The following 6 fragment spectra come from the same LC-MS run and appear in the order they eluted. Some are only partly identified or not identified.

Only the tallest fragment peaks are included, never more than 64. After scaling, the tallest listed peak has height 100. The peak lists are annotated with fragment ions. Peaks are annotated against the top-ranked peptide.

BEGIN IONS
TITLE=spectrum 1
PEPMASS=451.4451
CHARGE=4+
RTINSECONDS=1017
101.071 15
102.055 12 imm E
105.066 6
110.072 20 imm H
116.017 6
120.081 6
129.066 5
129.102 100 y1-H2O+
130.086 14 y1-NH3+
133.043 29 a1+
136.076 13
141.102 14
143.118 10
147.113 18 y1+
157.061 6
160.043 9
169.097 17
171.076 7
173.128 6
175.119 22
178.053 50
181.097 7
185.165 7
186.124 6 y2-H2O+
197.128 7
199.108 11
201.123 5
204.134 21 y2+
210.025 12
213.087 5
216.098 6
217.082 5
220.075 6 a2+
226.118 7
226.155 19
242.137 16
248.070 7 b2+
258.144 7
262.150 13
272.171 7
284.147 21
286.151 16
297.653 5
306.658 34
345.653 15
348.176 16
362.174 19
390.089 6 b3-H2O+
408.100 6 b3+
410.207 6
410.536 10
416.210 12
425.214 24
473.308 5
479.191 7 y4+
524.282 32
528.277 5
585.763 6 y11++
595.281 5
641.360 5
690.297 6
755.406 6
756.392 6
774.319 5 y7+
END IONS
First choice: C[Carbamidomethyl]SC[Carbamidomethyl]PKPAVETGHC[Carbamidomethyl]N[Deamidated]GK (90%)
Explained intensity: 31% | Order not fixed by the main ion series: C1-S2, P4-K5, P6-E9, T10-H12, C13-N14

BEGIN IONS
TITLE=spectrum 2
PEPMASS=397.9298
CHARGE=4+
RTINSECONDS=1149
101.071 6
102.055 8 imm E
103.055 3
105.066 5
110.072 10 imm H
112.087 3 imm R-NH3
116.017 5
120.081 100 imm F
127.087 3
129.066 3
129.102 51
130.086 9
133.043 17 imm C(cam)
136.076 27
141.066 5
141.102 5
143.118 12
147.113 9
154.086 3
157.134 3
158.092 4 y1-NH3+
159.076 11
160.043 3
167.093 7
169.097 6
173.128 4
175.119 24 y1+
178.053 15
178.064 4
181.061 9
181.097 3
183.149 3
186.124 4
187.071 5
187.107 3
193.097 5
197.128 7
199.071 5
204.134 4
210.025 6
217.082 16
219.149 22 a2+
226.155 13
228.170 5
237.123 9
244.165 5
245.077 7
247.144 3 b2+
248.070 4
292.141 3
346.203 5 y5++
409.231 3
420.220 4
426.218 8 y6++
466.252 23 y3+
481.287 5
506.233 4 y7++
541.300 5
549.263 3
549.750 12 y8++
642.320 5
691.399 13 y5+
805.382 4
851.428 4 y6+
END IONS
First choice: FVDESC[Carbamidomethyl]C[Carbamidomethyl]PKPH[Carbamidomethyl]R (70%); something else (30%)

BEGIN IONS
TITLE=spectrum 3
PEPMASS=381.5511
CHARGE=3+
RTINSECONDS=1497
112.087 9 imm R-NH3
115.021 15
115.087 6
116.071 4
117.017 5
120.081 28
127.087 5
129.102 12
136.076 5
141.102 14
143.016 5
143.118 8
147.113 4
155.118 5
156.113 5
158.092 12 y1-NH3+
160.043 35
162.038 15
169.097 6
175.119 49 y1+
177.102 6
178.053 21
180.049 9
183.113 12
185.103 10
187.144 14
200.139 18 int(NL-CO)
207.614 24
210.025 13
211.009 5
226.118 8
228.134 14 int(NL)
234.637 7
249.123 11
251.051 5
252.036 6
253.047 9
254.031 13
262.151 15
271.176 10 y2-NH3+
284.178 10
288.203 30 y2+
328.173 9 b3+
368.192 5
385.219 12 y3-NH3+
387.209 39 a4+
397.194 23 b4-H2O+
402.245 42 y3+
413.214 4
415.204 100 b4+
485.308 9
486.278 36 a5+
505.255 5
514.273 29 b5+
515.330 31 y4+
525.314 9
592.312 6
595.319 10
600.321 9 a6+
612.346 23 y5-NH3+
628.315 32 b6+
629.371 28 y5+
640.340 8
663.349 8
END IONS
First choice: [Carbamidomethyl]-RGGSVNLNLR (70%); something else (30%)

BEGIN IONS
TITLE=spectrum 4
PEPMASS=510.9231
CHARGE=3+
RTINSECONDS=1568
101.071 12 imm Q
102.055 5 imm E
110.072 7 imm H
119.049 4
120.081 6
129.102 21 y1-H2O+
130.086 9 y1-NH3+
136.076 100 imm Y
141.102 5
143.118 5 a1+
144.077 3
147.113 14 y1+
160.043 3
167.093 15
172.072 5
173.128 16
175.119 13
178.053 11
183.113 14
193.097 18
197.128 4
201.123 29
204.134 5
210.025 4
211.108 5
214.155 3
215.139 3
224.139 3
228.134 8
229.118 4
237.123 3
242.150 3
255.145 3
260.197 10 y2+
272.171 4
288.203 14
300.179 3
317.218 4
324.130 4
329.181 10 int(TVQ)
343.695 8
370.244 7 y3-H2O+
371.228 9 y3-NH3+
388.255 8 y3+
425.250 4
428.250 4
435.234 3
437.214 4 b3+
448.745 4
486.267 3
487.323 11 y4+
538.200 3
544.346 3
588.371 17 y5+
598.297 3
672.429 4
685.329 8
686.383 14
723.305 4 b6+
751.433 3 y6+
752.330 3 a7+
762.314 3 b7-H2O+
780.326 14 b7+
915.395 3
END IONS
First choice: [Carbamidomethyl]-LEHNDGGYTVQLK (60%); LEH[Carbamidomethyl]NDGGYTVQLK (10%); something else (30%)

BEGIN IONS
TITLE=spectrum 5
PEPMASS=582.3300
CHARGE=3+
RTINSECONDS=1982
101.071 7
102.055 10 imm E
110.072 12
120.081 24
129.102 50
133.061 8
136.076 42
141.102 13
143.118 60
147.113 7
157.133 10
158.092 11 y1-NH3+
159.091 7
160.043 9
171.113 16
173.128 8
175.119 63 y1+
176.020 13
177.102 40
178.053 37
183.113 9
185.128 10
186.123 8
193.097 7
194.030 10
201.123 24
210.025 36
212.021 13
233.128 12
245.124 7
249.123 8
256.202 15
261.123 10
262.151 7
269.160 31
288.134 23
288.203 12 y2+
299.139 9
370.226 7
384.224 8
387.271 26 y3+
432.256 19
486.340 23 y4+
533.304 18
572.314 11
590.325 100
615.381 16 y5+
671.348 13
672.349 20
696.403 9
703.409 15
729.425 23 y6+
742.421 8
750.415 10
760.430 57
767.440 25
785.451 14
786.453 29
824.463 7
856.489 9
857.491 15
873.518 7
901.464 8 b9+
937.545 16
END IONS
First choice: IKEATGVSDLNEVVIR picked at isotope +2 (99%)
Explained intensity: 16% | Order not fixed by the main ion series: I1-D9

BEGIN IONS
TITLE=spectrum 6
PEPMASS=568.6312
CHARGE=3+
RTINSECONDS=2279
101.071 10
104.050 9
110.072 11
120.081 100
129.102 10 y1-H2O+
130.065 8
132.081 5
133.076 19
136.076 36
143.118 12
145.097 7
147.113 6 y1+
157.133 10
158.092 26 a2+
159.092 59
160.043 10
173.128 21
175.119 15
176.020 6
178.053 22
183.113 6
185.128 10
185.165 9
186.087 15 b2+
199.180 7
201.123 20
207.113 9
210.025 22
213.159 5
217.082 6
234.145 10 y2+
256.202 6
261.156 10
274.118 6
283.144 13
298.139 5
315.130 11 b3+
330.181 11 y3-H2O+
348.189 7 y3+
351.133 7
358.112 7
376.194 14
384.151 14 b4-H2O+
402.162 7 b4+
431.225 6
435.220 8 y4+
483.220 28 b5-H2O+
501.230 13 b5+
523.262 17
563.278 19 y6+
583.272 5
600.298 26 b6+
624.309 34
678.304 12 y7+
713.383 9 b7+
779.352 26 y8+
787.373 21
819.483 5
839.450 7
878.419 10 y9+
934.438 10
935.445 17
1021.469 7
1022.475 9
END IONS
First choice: [Carbamidomethyl]-GAESVVILVTDGASNSK (70%); something else (30%)

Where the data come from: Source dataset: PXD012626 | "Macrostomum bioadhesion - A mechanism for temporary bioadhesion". The material is from Macrostomum lignano. The study identifies the proteins behind temporary adhesion in the flatworm Macrostomum lignano. Adhesive footprints from intact and tail-amputated worms, deglycosylated tail tissue, and lectin PNA pull-downs with blocked-lectin controls were analysed by LC-MS/MS after digestion with different proteases. Recorded for this sample: strain: DV1; material: adhesive footprints. Digested with trypsin. Instrument: Q Exactive (fragmentation by HCD).